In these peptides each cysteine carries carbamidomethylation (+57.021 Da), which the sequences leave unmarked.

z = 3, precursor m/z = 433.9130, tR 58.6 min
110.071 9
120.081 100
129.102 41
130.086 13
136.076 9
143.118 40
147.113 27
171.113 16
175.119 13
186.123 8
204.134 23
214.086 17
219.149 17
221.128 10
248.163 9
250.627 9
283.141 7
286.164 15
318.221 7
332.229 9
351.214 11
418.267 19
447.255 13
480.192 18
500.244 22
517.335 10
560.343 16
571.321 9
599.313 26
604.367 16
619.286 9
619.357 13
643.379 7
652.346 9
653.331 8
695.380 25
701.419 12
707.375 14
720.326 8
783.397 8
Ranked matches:
1. LDRDVPSVGLTK (99%)
Modified residues: none
Molecular formula: C56H98N16O19
Share of listed intensity explained: 34%
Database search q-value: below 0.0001
Assignments:
110.071 9 ?
120.081 100 ?
129.102 41 y1-H2O
130.086 13 y1-NH3
136.076 9 ?
143.118 40 ?
147.113 27 y1
171.113 16 ?
175.119 13 ?
186.123 8 ?
204.134 23 ?
214.086 17 ?
219.149 17 ?
221.128 10 ?
248.163 9 y2
250.627 9 b4 2+
283.141 7 ?
286.164 15 ?
318.221 7 ?
332.229 9 ?
351.214 11 y7 2+
418.267 19 y4
447.255 13 ?
480.192 18 ?
500.244 22 b4
517.335 10 y5
560.343 16 ?
571.321 9 a5
599.313 26 b5
604.367 16 y6
619.286 9 ?
619.357 13 ?
643.379 7 ?
652.346 9 ?
653.331 8 ?
695.380 25 ?
701.419 12 y7
707.375 14 ?
720.326 8 ?
783.397 8 b7
Likely co-fragmented peptide: FM(+15.99)NAIM(+15.99)LDGKK, 3+, precursor 433.89. Ions: y3 332.23, y4 447.26, b4 480.19, y5 560.34, y6 707.38

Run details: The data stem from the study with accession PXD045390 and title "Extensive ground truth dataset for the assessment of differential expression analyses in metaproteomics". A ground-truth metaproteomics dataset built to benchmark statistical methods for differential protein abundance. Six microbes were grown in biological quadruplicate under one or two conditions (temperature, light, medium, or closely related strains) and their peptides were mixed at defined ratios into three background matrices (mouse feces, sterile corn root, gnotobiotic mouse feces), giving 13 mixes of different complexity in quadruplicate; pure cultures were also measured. For digestion, trypsin was used. Acquisition details: instrument Orbitrap Exploris 480, fragmentation HCD.